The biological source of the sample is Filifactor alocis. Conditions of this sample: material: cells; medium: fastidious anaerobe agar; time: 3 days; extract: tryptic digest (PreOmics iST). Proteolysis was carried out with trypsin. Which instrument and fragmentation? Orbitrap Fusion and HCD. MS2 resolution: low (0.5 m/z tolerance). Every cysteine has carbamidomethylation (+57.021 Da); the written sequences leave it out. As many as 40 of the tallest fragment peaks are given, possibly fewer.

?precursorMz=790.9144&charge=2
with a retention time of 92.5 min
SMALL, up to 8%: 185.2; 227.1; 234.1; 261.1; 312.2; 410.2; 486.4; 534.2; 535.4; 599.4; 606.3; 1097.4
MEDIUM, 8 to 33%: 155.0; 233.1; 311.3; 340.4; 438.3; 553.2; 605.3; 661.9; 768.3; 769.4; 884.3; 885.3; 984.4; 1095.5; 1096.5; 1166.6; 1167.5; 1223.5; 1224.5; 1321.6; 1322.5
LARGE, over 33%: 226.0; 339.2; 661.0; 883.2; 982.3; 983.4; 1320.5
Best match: FLPGALVDYAEVMR
Certainty: 99%
Molecular formula: C73H113N17O20S | Theoretical neutral mass: 1579.8069 Da | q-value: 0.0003 | Organism: Filifactor alocis | Neutral mass: 1579.814 Da | Stretches of unproven order: F1-L2, E11-R14
Marked peaks: 233.1 a2; 261.1 b2; 486.4 b5; 534.2 y4; 599.4 b6; 605.3 y5; 606.3 y5 iso1; 661.0 y12^2; 768.3 y6; 769.4 y6 iso1; 883.2 y7; 884.3 y7 iso1; 982.3 y8; 1095.5 y9; 1166.6 y10; 1167.5 y10 iso1; 1223.5 y11; 1320.5 y12; 1321.6 y12 iso1